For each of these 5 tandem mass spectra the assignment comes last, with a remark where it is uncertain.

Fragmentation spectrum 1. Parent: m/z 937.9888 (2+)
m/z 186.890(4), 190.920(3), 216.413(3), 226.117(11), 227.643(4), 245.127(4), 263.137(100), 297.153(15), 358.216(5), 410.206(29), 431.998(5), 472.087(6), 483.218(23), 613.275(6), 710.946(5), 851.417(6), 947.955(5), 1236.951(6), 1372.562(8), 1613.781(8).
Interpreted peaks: 263.137 -> y2, 410.206 -> y3, 483.218 -> b6, 851.417 -> b10, 245.127 -> y2-H2O, 226.117 -> int(PGA), 297.153 -> int(PGAA)
Peptide call: GEPGAAPLSAPAFSLVFPF
Probability: 0.60
Alternatives: something else, 0.40

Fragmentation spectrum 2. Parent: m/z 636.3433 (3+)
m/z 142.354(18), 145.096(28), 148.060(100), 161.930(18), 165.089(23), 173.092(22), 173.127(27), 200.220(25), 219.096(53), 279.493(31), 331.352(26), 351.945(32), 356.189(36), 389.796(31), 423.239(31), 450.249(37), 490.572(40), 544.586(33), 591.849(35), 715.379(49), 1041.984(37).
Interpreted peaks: 148.060 -> y1, 219.096 -> y2, 356.189 -> b5, 715.379 -> b8
Peptide call: VGAGAPVYLAAVLEYLTAE
Probability: 0.60
Alternatives: something else, 0.40

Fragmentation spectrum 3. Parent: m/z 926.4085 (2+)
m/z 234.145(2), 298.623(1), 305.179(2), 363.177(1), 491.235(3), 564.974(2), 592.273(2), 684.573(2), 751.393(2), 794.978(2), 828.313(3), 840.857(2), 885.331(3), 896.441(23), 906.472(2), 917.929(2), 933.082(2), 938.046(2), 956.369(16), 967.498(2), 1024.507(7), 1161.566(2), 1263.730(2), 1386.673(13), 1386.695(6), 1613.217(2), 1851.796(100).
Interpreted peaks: 234.145 -> y2, 305.179 -> y3, 896.441 -> y10, 1024.507 -> y12, 1161.566 -> y13, 1386.673 -> y15, 828.313 -> b7, 885.331 -> b8, 956.369 -> b9, 363.177 -> int(PQH), 491.235 -> int(PQHGA)
Peptide call: ATC(cys)APQHGAPGPGPADASK
Probability: 0.40
Alternatives: something else, 0.60

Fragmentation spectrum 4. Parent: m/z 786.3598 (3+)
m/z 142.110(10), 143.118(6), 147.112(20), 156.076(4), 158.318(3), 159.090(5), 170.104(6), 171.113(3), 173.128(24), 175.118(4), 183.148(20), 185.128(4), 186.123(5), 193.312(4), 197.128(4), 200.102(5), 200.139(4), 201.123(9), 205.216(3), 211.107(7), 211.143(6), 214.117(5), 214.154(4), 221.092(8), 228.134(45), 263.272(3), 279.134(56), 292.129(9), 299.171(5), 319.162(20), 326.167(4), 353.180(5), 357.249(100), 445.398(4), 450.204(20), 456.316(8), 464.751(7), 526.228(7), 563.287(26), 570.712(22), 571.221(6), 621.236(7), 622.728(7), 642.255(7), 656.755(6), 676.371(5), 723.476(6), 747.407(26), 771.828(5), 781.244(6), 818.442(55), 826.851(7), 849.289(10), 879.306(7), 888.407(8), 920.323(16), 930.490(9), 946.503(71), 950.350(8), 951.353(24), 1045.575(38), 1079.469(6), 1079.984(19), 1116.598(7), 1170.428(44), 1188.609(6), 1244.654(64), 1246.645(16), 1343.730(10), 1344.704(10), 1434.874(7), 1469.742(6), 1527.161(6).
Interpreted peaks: 147.112 -> y1, 319.162 -> y3, 450.204 -> y4, 563.287 -> y5, 676.371 -> y6, 747.407 -> y7, 818.442 -> y8, 946.503 -> y9, 1045.575 -> y10, 1116.598 -> y11, 1244.654 -> y13, 201.123 -> b2, 879.306 -> b8, 950.350 -> b9, 1170.428 -> b11, 464.751 -> y9-H2O++, 173.128 -> a2, 143.118 -> int(AV-CO), 171.113 -> int(AV), 185.128 -> int(AI), 200.102 -> int(QA), 200.139 -> int(IN-CO), 221.092 -> int(YG), 228.134 -> int(IN), 292.129 -> int(AYG), 299.171 -> int(AVQ)
Peptide call: SINPDEAVAYGAAVQAAILMGDK, carrying an iron(III) ion in place of three protons (+52.911 Da) at an undetermined site
Probability: 0.90

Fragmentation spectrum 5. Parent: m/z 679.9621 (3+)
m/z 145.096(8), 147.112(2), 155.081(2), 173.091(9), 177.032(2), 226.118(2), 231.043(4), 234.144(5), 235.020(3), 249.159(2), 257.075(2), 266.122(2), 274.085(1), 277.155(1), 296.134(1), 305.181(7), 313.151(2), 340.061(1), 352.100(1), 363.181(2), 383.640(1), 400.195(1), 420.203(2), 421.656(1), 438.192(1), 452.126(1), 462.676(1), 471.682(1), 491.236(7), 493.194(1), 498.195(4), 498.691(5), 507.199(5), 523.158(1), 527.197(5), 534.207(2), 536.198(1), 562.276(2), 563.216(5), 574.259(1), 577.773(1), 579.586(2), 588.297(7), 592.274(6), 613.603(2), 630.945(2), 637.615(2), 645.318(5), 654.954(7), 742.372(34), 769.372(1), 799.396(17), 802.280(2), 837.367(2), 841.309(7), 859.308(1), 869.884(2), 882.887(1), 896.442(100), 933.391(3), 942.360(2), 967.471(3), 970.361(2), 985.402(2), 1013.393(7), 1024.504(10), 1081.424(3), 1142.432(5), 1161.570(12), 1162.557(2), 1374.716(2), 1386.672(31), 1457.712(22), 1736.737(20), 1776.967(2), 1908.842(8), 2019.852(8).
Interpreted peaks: 147.112 -> y1, 234.144 -> y2, 305.181 -> y3, 420.203 -> y4, 588.297 -> y6, 645.318 -> y7, 742.372 -> y8, 799.396 -> y9, 400.195 -> y9++, 896.442 -> y10, 967.471 -> y11, 1024.504 -> y12, 1161.570 -> y13, 1386.672 -> y15, 1457.712 -> y16, 933.391 -> y17++, 173.091 -> b2, 536.198 -> b8++, 1142.432 -> b9, 363.181 -> y8-NH3++, 155.081 -> b2-H2O, 859.308 -> b6-H2O, 498.691 -> b7-H2O++, 527.197 -> b8-H2O++, 145.096 -> a2, 226.118 -> int(PQ), 266.122 -> int(QH), 491.236 -> int(PQHGA)
Peptide call: ATC(gsh)APQHGAPGPGPADASK
Probability: 0.90

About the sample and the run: The biological source of the sample is Homo sapiens. The protease here was trypsin. Instrument = Q Exactive. Fragment peaks have been charge-reduced to 1+ wherever their charge could be determined.